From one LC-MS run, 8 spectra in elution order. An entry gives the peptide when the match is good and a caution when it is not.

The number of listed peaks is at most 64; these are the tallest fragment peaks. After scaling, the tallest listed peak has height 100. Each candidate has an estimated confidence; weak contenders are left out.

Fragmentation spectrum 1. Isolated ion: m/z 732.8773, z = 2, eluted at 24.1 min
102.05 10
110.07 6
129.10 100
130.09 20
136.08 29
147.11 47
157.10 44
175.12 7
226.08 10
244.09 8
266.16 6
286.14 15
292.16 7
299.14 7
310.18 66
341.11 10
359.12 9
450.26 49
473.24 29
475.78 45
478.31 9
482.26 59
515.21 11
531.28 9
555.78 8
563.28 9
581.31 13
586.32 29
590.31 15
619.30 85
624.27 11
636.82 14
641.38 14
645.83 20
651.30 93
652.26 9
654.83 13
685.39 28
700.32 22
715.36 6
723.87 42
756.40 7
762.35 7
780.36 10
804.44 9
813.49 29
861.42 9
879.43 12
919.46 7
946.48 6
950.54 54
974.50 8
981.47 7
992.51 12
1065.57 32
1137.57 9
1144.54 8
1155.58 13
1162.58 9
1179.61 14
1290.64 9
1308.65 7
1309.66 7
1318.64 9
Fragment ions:
mz,ion
147.11,y1 +K
310.18,y2 +Y
473.24,y3 +Y
586.32,y4 +L
685.39,y5 +V
813.49,y6 +K
950.54,y7 +H
475.78,y7++
1065.57,y8 +N(deam)
1179.61,y9 +N
590.31,y9++
1308.65,y10 +E
654.83,y10++
157.10,b2 +GV
286.14,b3 +E
515.21,b5 +NN(deam)
652.26,b6 +H
780.36,b7 +K
879.43,b8 +V
992.51,b9 +L
1155.58,b10 +Y
1318.64,b11 +Y
130.09,y1-NH3
292.16,y2-H2O
1162.58,y9-NH3
1290.64,y10-H2O
645.83,y10-H2O++
762.35,b7-H2O
861.42,b8-H2O
974.50,b9-H2O
1137.57,b10-H2O
129.10,a2
624.27,a6
723.87,prec-H2O++
226.08,int EN-H2O
244.09,int EN
266.16,int HK
341.11,int ENN(deam)-H2O
359.12,int ENN(deam)
478.31,int HKVL
102.05,imm(E)
110.07,imm(H)
136.08,imm(Y)
1309.66,y10 M+1
Proposed peptide: GVENN(deam)HKVLYYK (confidence 98%)
Measured neutral mass: 1463.740 Da

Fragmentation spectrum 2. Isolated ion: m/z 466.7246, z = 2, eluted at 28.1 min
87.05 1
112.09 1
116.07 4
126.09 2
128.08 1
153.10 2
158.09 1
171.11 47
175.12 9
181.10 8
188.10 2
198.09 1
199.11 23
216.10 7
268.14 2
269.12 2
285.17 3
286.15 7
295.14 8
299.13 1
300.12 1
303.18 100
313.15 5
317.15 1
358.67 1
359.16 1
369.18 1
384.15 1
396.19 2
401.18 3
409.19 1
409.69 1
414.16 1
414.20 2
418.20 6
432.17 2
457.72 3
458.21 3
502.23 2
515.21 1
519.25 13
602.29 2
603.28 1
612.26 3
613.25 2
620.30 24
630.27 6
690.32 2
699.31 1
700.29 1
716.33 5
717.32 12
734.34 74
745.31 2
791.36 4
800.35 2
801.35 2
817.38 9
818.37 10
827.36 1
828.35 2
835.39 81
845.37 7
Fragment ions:
mz,ion
175.12,y1 +R
303.18,y2 +Q
418.20,y3 +D
519.25,y4 +T
620.30,y5 +T
734.34,y6 +N
835.39,y7 +T
199.11,b2 +PT
313.15,b3 +N
414.20,b4 +T
630.27,b6 +TD
158.09,y1-NH3
285.17,y2-H2O
286.15,y2-NH3
401.18,y3-NH3
502.23,y4-NH3
602.29,y5-H2O
603.28,y5-NH3
716.33,y6-H2O
717.32,y6-NH3
358.67,y6-H2O++
359.16,y6-NH3++
817.38,y7-H2O
818.37,y7-NH3
409.19,y7-H2O++
409.69,y7-NH3++
181.10,b2-H2O
295.14,b3-H2O
396.19,b4-H2O
612.26,b6-H2O
613.25,b6-NH3
171.11,a2
457.72,prec-H2O++
458.21,prec-NH3++
188.10,int TN-CO
198.09,int TN-H2O
216.10,int TN
299.13,int TNT-H2O
317.15,int TNT
432.17,int NTTD
87.05,imm(N)
112.09,imm(R-NH3)
Proposed peptide: PTNTTDQR (confidence 99%)
Measured neutral mass: 931.435 Da; Termini: one end was not made by the enzyme

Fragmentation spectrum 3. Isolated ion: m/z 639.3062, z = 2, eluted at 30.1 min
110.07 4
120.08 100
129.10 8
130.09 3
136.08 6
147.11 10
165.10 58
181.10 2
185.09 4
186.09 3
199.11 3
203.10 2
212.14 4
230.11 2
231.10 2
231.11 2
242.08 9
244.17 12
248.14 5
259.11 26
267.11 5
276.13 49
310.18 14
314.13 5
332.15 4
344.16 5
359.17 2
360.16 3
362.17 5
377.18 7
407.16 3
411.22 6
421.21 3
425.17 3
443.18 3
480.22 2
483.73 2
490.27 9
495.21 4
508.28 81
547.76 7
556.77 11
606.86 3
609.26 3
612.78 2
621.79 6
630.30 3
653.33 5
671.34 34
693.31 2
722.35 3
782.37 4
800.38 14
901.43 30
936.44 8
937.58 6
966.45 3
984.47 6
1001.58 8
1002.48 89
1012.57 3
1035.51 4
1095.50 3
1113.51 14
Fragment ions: none
Proposed peptide: none found
Measured neutral mass: 1276.598 Da

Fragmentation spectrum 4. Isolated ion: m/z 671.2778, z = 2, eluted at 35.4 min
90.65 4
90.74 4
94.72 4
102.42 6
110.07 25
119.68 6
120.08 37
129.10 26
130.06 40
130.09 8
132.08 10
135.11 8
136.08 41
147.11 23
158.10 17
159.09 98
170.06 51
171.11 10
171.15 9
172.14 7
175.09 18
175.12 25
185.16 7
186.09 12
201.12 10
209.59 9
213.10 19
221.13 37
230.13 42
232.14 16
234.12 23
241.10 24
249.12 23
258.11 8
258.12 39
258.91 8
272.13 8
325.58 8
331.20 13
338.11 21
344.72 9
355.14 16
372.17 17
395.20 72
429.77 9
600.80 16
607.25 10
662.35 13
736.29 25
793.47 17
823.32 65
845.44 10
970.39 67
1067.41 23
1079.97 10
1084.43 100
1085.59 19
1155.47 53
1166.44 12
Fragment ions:
mz,ion
175.12,y1 +R
232.14,y2 +G
395.20,y3 +Y
736.29,y6 +N(-nh3)ED
823.32,y7 +S
970.39,y8 +F
1084.43,y9 +N
1155.47,y10 +A
258.12,b2 +WA
372.17,b3 +N
1067.41,y9-NH3
355.14,b3-NH3
230.13,a2
186.09,int AN
120.08,imm(F)
136.08,imm(Y)
159.09,imm(W)
Proposed peptide: WANFSN(-nh3)EDYGR (confidence 70%); else none of these (confidence 30%)
Measured neutral mass: 1340.541 Da

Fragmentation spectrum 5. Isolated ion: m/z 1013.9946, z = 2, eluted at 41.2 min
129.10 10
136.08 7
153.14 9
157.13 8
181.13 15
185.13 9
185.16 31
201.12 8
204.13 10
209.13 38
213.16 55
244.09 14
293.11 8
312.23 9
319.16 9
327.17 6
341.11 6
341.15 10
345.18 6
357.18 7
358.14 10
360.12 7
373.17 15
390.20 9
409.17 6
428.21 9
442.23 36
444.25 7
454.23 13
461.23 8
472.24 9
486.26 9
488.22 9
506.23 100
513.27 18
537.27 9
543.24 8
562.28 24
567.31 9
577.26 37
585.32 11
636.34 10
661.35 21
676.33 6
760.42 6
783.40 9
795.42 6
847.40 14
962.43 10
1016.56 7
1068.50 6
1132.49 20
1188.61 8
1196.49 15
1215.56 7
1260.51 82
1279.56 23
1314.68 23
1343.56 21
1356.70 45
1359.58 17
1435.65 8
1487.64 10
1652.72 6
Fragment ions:
mz,ion
204.13,y2 +GK
319.16,y3 +D
390.20,y4 +A
461.23,y5 +A
562.28,y6 +T
1016.56,y10
1188.61,y12 +GD
1356.70,y14 +PA
185.13,b2 +LA
428.21,b4 +EN
543.24,b5 +D
129.10,y1-H2O
373.17,y4-NH3
157.13,a2
Proposed peptide: LAENDQPAGDLT(fo)VITAADGK (confidence 80%); else none of these (confidence 20%)
Measured neutral mass: 2025.975 Da

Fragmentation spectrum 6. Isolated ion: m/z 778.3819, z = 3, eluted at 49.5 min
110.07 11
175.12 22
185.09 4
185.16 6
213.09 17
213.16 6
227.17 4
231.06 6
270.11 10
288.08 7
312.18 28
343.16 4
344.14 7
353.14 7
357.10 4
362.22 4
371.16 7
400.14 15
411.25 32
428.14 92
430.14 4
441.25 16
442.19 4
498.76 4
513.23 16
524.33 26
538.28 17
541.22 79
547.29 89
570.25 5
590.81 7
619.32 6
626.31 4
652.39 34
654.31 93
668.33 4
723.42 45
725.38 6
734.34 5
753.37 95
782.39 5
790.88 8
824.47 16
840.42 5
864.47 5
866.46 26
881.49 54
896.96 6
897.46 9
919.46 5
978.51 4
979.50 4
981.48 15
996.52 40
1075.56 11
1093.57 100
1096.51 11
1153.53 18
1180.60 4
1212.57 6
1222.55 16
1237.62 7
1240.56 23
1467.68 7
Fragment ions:
mz,ion
175.12,y1 +R
312.18,y2 +H
411.25,y3 +V
524.33,y4 +I
652.39,y5 +Q
723.42,y6 +A
362.22,y6++
824.47,y7 +T
881.49,y8 +G
441.25,y8++
996.52,y9 +D
498.76,y9++
1093.57,y10 +P
547.29,y10++
1180.60,y11 +S
590.81,y11++
1237.62,y12 +G
619.32,y12++
1467.68,y14 +DD
734.34,y14++
790.88,y15++ +I
840.42,y16++ +V
896.96,y17++ +L
428.14,b3 +C(pyrocam)FH
541.22,b4 +I
654.31,b5 +L
753.37,b6 +V
866.46,b7 +I
981.48,b8 +D
1096.51,b9 +D
1153.53,b10 +G
1240.56,b11 +S
864.47,y8-NH3
978.51,y9-H2O
1075.56,y10-H2O
538.28,y10-H2O++
1222.55,b11-H2O
400.14,a3
513.23,a4
626.31,a5
725.38,a6
1212.57,a11
185.09,int SP
185.16,int LV-CO
213.09,int PD
213.16,int LV
227.17,int IL
231.06,int DD
270.11,int PDG
288.08,int DDG
344.14,int IDD
371.16,int PDGT
442.19,int PDGTA
570.25,int PDGTAQ
110.07,imm(H)
897.46,y17++ M+1
979.50,y9-H2O M+1
Proposed peptide: C(pyrocam)FHILVIDDGSPDGTAQIVHR (confidence 70%); else none of these (confidence 30%)
Measured neutral mass: 2332.124 Da

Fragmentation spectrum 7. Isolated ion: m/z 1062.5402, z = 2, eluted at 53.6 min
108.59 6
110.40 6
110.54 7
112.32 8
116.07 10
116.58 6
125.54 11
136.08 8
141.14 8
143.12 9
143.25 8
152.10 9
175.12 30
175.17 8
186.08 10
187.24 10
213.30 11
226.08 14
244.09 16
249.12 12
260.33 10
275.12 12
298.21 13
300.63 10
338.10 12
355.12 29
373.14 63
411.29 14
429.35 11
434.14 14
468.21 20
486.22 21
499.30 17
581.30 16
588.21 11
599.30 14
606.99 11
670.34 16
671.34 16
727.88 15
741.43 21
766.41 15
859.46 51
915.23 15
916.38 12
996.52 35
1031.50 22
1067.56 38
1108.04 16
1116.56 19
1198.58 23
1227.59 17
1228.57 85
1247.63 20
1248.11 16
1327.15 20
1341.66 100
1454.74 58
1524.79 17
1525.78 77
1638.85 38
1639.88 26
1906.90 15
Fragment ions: none
Proposed peptide: unknown
Measured neutral mass: 2123.066 Da

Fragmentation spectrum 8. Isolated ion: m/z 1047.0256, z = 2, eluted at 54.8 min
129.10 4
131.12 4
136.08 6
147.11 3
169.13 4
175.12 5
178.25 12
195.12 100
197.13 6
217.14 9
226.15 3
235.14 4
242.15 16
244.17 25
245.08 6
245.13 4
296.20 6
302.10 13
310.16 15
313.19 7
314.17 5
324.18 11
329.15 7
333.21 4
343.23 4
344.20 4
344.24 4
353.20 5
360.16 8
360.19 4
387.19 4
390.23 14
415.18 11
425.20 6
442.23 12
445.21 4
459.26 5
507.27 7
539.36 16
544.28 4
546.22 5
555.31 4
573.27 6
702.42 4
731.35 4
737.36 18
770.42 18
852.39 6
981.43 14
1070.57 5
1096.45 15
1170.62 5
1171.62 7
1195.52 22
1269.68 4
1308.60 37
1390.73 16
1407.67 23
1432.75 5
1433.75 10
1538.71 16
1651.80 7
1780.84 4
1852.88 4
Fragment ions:
mz,ion
175.12,y1 +R
507.27,y4 +AFN
737.36,y6 +TE
852.39,y7 +D
981.43,y8 +E
1096.45,y9 +D
1195.52,y10 +V
1308.60,y11 +L
1407.67,y12 +V
1538.71,y13 +M
1651.80,y14 +L
1780.84,y15 +E
242.15,b2 +IQ
313.19,b3 +A
442.23,b4 +E
555.31,b5 +L
425.20,b4-NH3
314.17,int AEL
329.15,int QAE
344.20,int LMV
445.21,int AELM
Proposed peptide: IQAELMVLVDEDTEAFNR (confidence 90%)
Measured neutral mass: 2092.037 Da

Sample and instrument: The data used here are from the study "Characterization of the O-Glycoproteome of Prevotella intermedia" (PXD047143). The sample material stems from Prevotella intermedia ATCC 25611 = DSM 20706. Sample conditions: strain: ATCC 25611. Protease for the digest: trypsin. Instrument for these spectra: Orbitrap Fusion Lumos.